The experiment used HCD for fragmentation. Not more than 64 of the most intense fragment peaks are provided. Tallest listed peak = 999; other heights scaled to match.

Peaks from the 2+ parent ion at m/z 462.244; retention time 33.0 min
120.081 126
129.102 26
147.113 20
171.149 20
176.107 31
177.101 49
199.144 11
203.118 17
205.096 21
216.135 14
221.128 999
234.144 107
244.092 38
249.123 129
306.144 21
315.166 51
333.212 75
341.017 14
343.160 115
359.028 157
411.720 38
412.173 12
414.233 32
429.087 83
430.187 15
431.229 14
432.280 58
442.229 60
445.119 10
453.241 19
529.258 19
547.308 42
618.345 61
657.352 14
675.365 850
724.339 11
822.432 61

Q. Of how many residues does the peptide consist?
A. Residue count: 9.

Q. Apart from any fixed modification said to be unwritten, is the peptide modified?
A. No, none to report.

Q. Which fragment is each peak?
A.
  120.081 imm(F)
  129.102 y1-18
  147.113 y1
  171.149 int. VV-28
  177.101 int. FG-28
  199.144 int. VV
  205.096 int. FG
  216.135 y2-18
  221.128 a2
  234.144 y2
  244.092 int. GAD
  249.123 b2
  306.144 b3
  333.212 y3
  343.160 int. GADV
  411.720 y8^2+
  432.280 y4
  453.241 prec-18^2+
  547.308 y5
  618.345 y6
  657.352 y7-18
  675.365 y7
  822.432 y8

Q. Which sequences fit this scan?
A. TFGADVVSK
P(correct): 0.99
Alternatives: nothing close